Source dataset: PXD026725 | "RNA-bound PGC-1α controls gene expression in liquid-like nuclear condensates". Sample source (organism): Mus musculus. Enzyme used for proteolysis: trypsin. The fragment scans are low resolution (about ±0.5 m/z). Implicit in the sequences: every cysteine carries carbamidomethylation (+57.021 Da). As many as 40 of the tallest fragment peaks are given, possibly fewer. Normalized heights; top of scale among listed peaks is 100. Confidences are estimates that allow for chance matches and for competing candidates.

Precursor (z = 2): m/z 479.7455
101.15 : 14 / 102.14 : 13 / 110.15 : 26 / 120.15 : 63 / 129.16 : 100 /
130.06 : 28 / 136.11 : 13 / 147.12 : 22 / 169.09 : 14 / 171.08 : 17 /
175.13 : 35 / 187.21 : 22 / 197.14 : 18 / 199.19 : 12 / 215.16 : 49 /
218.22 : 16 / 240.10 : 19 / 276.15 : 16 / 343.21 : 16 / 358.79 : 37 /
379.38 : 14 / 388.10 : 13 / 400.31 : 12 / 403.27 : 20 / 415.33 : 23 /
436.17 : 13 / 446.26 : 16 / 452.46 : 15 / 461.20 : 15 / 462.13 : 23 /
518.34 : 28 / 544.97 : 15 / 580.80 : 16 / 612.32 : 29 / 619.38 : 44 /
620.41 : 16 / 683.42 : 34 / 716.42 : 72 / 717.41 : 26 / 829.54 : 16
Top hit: EIPTDVER
Confidence: confident, 99%
Other possibilities: -
Modifications: none; Chemical formula: C40H67N11O16; Matched intensity: 36%; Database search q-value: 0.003; Source protein: Biorientation of chromosomes in cell division protein 1-like 1 (Bod1l, E9Q6J5)
Labelled peaks: y1 (175.13) | a2 (215.16) | y6^2 (358.79) | y3 (403.27) | y7^2 (415.33) | y4 (518.34) | y5 (619.38) | y5 isotope (620.41) | y6 (716.42) | y6 isotope (717.41) | y7 (829.54)